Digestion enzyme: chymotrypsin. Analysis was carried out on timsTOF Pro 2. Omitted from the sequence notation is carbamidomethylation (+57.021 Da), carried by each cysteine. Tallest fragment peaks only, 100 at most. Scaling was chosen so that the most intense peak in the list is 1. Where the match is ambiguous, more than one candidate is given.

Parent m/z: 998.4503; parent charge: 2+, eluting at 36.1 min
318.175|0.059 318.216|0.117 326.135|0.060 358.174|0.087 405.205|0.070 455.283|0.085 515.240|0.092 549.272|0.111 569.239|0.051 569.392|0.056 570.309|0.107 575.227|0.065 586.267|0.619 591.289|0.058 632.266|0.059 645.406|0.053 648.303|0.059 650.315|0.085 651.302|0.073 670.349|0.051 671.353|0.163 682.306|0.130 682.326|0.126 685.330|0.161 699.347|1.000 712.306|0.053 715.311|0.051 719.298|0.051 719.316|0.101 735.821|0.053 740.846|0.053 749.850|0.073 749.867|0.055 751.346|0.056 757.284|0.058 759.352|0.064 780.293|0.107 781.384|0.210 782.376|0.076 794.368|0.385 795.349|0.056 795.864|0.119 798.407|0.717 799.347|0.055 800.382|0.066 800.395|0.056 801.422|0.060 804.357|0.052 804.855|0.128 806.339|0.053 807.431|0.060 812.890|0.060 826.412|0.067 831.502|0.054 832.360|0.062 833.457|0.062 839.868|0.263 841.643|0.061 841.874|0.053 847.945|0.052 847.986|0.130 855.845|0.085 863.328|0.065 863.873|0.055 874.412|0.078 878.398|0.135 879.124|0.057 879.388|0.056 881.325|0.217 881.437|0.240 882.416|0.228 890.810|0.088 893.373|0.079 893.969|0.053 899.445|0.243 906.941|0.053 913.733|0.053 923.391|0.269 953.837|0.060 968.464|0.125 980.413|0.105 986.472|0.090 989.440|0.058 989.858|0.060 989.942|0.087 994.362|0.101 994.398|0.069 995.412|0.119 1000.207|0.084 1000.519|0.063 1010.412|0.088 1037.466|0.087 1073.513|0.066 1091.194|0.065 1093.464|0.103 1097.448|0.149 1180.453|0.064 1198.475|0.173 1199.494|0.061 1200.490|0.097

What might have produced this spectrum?
LDDNQIVTSSGDTTCALW
Confidence: 0.99

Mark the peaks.
* 318.175 = y2
* 326.135 = b3-H2O
* 569.239 = b5-NH3
* 586.267 = b5
* 632.266 = y5-H2O
* 650.315 = y5
* 682.306 = b6-NH3
* 699.347 = b6
* 751.346 = y6
* 781.384 = b7-NH3
* 782.376 = b7-NH3 isotope
* 798.407 = b7
* 881.437 = b8-H2O
* 882.416 = b8-NH3
* 899.445 = b8
* 923.391 = y8
* 968.464 = b9-H2O
* 986.472 = b9
* 989.440 = parent-H2O^2+
* 989.942 = parent-NH3^2+
* 1010.412 = y9
* 1073.513 = b10
* 1097.448 = y10
* 1180.453 = y11-H2O
* 1198.475 = y11
* 1199.494 = y11 isotope

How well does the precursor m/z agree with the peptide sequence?
Theoretical m/z 998.4518; mass error -1.5 ppm.

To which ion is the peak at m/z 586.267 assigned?
m/z 586.267 = b5; the first 5 residues (LDDNQ), charge 1+.

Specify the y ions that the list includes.
y2, y5, y6, y8, y9, y10 and y11.